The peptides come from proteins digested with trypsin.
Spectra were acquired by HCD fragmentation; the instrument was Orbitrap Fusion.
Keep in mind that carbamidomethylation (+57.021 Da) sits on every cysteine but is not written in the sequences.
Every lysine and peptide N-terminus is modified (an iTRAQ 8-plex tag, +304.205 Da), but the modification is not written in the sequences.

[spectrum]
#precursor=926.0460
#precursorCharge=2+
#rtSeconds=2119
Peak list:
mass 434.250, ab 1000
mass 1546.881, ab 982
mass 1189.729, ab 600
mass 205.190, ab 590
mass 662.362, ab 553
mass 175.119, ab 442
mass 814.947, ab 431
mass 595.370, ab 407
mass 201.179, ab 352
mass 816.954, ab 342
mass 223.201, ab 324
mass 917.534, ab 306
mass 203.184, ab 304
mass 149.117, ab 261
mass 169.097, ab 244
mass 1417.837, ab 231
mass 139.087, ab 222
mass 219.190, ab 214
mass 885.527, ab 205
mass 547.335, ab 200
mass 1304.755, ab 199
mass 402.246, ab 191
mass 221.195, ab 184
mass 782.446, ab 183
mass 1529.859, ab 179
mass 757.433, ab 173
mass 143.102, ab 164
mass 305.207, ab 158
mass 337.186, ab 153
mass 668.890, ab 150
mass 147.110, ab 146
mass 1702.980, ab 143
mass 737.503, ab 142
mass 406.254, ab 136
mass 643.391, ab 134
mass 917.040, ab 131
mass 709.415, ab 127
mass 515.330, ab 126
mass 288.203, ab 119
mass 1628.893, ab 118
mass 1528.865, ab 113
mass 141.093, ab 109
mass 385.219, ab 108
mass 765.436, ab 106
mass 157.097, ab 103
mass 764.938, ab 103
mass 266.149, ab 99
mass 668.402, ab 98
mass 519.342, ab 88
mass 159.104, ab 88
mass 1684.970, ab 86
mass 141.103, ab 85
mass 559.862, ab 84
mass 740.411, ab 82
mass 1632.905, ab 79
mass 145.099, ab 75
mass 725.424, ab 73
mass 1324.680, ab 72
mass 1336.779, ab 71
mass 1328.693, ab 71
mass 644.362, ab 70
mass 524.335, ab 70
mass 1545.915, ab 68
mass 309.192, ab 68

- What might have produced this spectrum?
  EIDKNQINIR
Est. probability: 0.99

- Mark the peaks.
  175.119 is y1 +R, 288.203 is y2 +I, 402.246 is y3 +N, 515.330 is y4 +I, 643.391 is y5 +Q, 757.433 is y6 +N, 1189.729 is y7 +K, 595.370 is y7^2, 1304.755 is y8 +D, 1417.837 is y9 +I, 709.415 is y9^2, 434.250 is b1 +E, 547.335 is b2 +I, 662.362 is b3 +D, 1336.779 is b6 +KNQ, 668.890 is b6^2, 725.424 is b7^2 +I, 782.446 is b8^2 +N, 385.219 is y3-17, 740.411 is y6-17, 644.362 is b3-18, 1545.915 is b8-18, 1546.881 is b8-17, 406.254 is a1, 519.342 is a2, 917.040 is parent-18^2, 917.534 is parent-17^2

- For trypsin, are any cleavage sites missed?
  1 left uncut: after K4.

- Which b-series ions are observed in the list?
  b1, b2, b3, b6, b7 and b8.